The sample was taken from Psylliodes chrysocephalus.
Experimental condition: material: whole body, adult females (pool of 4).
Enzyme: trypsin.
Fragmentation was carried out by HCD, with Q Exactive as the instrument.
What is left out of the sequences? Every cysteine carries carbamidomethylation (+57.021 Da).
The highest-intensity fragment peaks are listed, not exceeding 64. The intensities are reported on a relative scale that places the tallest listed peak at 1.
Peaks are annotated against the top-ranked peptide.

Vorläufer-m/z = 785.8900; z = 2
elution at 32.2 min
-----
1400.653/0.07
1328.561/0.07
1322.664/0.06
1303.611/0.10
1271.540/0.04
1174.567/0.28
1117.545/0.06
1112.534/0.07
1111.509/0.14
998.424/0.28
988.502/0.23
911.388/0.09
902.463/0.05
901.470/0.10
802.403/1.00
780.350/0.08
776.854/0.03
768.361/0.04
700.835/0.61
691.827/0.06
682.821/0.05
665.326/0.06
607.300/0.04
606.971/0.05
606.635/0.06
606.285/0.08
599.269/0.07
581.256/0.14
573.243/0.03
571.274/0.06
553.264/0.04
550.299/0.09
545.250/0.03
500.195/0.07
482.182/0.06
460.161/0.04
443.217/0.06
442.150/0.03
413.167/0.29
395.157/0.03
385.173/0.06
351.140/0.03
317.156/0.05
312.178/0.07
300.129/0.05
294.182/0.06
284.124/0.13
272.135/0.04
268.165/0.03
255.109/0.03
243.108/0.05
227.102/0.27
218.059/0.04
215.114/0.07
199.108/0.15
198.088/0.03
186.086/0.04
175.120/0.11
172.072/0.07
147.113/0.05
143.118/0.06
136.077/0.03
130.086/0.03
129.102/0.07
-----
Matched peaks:
136.08  immonium Y
143.12  a2+
175.12  y1+
199.11  PE-CO internal
227.10  PE internal
268.17  b3+
284.12  PEG internal
312.18  y2+
413.17  PEGE internal
443.22  y3+
500.20  PEGES internal
599.27  PEGESV internal
606.29  y4+
691.83  y12-H2O++
700.84  y12++
802.40  y6+
901.47  y7+
988.50  y8+
1117.55  y9+
1174.57  y10+
1303.61  y11+
1400.65  y12+
Leading candidate: GLPEGESVPVYMHR
Posterior probability: 99%
PTMs: none | Chemical formula: C69H107N19O21S | Calculated mass: 1569.7610 Da | Intensity explained: 61% | Source protein: Fatty acid synthase (PSYICH_LOCUS15116, A0A9P0DBQ1)